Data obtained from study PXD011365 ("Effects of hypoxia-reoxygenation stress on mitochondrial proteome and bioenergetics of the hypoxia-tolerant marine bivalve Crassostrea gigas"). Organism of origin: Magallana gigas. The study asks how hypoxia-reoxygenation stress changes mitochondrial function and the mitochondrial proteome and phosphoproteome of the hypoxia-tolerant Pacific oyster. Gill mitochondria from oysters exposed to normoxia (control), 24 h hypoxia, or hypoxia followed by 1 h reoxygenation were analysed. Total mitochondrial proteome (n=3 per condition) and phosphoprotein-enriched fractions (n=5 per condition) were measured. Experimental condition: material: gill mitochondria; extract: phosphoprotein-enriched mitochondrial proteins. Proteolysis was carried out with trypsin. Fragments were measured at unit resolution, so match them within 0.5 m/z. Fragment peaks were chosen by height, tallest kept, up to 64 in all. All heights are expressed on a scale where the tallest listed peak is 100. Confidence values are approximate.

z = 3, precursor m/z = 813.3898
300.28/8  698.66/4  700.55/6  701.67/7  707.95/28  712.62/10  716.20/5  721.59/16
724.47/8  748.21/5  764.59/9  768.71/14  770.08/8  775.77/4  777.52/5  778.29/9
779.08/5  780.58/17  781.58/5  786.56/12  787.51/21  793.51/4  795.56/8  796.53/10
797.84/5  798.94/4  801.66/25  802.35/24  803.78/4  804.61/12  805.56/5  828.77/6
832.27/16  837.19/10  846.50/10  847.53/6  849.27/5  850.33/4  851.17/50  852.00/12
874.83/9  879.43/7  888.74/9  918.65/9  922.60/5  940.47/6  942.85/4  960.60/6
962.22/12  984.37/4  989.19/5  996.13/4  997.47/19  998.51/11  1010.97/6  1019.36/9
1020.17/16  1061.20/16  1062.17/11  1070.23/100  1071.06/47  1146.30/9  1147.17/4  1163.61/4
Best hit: LWTDSYLRENYGSEYVSVEK [99%]
Mods: none
Chemical formula: C110H160N26O37
Mass error: +1.6 ppm
Intensity explained: 35%
Backbone bonds with an ion: 11 of 19
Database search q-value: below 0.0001
Order not shown by the fragments: L1-W2, R8-Y11, Y15-V16, S17-K20
Fragment matches: [(1070.23, "y18 2+"), (997.47, "y9"), (780.58, "y13 2+"), (1061.20, "y18-H2O 2+"), (721.59, "b11 2+"), (962.22, "y16 2+"), (998.51, "y9 isotope"), (837.19, "y14 2+"), (712.62, "b11-H2O 2+"), (1019.36, "y17 2+"), (918.65, "y15 2+"), (724.47, "y6"), (300.28, "b2"), (879.43, "b7"), (940.47, "y8"), (989.19, "b16 2+"), (793.51, "b13 2+")]